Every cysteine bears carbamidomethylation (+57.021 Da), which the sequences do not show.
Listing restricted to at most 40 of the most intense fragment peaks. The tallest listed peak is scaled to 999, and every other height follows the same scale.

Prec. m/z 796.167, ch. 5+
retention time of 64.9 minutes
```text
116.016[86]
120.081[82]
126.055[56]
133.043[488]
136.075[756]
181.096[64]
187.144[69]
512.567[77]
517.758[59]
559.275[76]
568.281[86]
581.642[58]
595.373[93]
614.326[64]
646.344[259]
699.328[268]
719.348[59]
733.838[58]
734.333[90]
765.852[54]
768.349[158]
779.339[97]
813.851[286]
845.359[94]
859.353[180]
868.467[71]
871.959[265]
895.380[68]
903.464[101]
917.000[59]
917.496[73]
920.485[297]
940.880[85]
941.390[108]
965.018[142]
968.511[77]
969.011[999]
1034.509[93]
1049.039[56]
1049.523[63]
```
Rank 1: TLTHEHLAMTFDCCYCPPPPCQEAISKEPIVM(ox)K
Probability correct: 0.90
Chemical formula: C171H266N44O53S6; Bond coverage: 11 of 32; Source protein: N-acetyltaurine hydrolase (PTER, Q96BW5); Taxon: Homo sapiens; Neutral mass: 3975.799 Da; Residues whose order the peaks leave open: T1-H6, L7-A8, F11-D12, P19-K33
Explained peaks:
```text
116.016[86] (?)
120.081[82] (Imm-F)
126.055[56] (?)
133.043[488] (Imm-C(cam))
136.075[756] (Imm-Y)
181.096[64] (?)
187.144[69] (a2)
512.567[77] (?)
517.758[59] (b9^2+)
559.275[76] (b10-H2O^2+)
568.281[86] (b10^2+)
581.642[58] (y15^3+)
595.373[93] (?)
614.326[64] (?)
646.344[259] (y17^3+)
699.328[268] (b12^2+)
719.348[59] (b6)
733.838[58] (?)
734.333[90] (?)
765.852[54] (?)
768.349[158] (?)
779.339[97] (b13^2+)
813.851[286] (?)
845.359[94] (?)
859.353[180] (b14^2+)
868.467[71] (?)
871.959[265] (y15^2+)
895.380[68] (?)
903.464[101] (b8)
917.000[59] (?)
917.496[73] (?)
920.485[297] (y16^2+)
940.880[85] (b15^2+)
941.390[108] (b15^2+ 13C)
965.018[142] (?)
968.511[77] (?)
969.011[999] (y17^2+)
1034.509[93] (b9)
1049.039[56] (?)
1049.523[63] (?)
```

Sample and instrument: The sample derives from Homo sapiens. Recorded for this sample: extract: whole proteome; method: triplex SILAC (light/medium/heavy), basic reversed-phase fractionation, Q Exactive; silac mix: light lenalidomide 1 uM, medium lenalidomide 10 uM, heavy DMSO; fraction: 11. The enzyme used for digestion was trypsin. MS2 fragmentation method: HCD.